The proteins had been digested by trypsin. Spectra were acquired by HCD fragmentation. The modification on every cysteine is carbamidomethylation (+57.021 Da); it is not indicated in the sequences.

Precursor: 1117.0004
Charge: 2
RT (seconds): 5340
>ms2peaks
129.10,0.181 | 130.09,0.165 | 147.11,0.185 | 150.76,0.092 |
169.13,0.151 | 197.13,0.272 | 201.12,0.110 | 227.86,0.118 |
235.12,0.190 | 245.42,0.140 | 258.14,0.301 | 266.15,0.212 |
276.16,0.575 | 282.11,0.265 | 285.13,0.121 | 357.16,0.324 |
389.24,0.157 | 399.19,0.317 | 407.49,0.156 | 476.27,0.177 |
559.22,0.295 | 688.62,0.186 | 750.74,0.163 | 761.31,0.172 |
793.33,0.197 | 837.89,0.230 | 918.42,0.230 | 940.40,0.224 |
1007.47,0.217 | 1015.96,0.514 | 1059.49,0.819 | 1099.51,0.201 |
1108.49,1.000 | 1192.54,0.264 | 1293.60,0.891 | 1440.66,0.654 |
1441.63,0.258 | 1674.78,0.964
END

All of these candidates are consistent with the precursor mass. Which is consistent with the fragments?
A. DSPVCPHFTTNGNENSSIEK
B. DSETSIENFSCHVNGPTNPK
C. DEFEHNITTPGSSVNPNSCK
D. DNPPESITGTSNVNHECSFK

Choose A, DSPVCPHFTTNGNENSSIEK.

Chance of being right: 0.99
Fragment ions:
mz,ion
147.11,y1
276.16,y2
389.24,y3
476.27,y4
1192.54,y11
1293.60,y12
1440.66,y13
1674.78,y15
837.89,y15(2+)
1015.96,y18(2+)
1059.49,y19(2+)
399.19,b4
559.22,b5
793.33,b7
940.40,b8
129.10,y1-H2O
130.09,y1-NH3
258.14,y2-H2O
282.11,b3-H2O
1108.49,prec-NH3(2+)
169.13,internal PV-CO
197.13,internal PV
201.12,internal SI
235.12,internal PH
357.16,internal PVC